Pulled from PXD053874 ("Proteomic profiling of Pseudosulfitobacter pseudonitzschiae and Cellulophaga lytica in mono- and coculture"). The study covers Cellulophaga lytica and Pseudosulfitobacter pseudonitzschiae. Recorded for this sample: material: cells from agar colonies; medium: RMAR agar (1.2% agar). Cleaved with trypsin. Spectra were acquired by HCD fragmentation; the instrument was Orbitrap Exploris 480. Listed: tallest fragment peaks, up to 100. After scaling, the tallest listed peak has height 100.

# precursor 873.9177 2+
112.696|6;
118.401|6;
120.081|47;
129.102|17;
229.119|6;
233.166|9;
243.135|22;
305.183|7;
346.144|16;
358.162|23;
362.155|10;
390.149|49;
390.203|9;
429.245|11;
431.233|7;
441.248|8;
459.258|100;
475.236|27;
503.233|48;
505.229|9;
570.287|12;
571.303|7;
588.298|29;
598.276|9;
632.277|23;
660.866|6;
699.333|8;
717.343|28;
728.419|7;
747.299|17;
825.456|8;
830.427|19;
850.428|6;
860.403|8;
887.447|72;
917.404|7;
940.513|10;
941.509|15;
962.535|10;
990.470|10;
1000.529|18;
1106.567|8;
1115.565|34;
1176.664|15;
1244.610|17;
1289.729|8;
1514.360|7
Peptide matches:
* (pyro)-QMFLEDLGLEEPGSAK: secure, 99%
PTMs: cyclisation to pyroglutamate on the N-terminus; Monoisotopic mass: 1745.8182 Da; Cleavages seen: 10 of 15; Protein: Ribosome-binding ATPase YchF (ychF, F0RCS1); Residues: 254-269; Taxon: Cellulophaga lytica; Neutral mass: 1745.821 Da; Order not fixed by the main ion series: Q1-F3, P12-G13, S14-K16
Explained peaks: y3 at 305.183 | y5 at 459.258 | y6 at 588.298 | y7 at 717.343 | y8 at 830.427 | y9 at 887.447 | y10 at 1000.529 | y11 at 1115.565 | y12 at 1244.610 | b3 at 390.149 | b4 at 503.233 | b5 at 632.277 | b6 at 747.299 | b8 at 917.404 | y1-H2O at 129.102 | y5-H2O at 441.248 | y6-H2O at 570.287 | y7-H2O at 699.333 | a3 at 362.155 | a4 at 475.236 | internal-DL at 229.119 | internal-LE at 243.135 | internal-LED at 358.162 | internal-FLE at 390.203 | internal-FLED at 505.229 | F immonium at 120.081